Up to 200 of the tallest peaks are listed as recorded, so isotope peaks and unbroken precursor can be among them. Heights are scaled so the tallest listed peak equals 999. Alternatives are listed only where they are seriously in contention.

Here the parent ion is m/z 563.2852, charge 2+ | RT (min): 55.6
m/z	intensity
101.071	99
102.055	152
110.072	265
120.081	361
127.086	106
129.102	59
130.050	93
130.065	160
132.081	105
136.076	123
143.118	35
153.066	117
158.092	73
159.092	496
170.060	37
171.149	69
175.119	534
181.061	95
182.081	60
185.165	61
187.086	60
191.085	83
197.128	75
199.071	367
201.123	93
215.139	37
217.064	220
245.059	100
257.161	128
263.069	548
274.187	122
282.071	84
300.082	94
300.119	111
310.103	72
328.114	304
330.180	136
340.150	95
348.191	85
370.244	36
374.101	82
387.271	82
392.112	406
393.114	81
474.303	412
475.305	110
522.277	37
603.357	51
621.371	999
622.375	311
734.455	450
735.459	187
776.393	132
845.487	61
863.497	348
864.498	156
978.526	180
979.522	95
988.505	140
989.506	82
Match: M[+15.9949]DEIFSLVR (0.99)
PTMs: oxidation on M1 | Molecular formula: C49H80N12O16S | Monoisotopic mass: 1124.5536 Da | Mass error: +2.0 ppm | Cleavages seen: 8 of 8 | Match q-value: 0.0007 | Termini: one end was not made by the enzyme | Order not shown by the fragments: none
Fragment annotation: imm. E at 102.055, imm. F at 120.081, y1-NH3 at 158.092, y1 at 175.119, b2-CH4SO at 199.071, internal SL at 201.123, b2-H2O at 245.059, y2-NH3 at 257.161, b2 at 263.069, y2 at 274.187, b3-CH4SO at 328.114, internal IFS-H2O at 330.180, internal IFS at 348.191, y3-NH3 at 370.244, b3-H2O at 374.101, y3 at 387.271, b3 at 392.112, b3 M+1 at 393.114, y4 at 474.303, y4 M+1 at 475.305, y5-H2O at 603.357, y5 at 621.371, y5 M+1 at 622.375, y6 at 734.455, y6 M+1 at 735.459, y7-H2O at 845.487, y7 at 863.497, y7 M+1 at 864.498, y8 at 978.526, y8 M+1 at 979.522

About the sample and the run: The sample is from Synechococcus elongatus PCC 7942 = FACHB-805. Experimental condition: strain: PCC 7942; material: isolated thylakoid membranes; genotype: wild type; medium: BG11; treatment: growth light (40 µmol photons m-2 s-1); time: 14 days. Proteolytic enzyme: trypsin. Instrument | Q Exactive.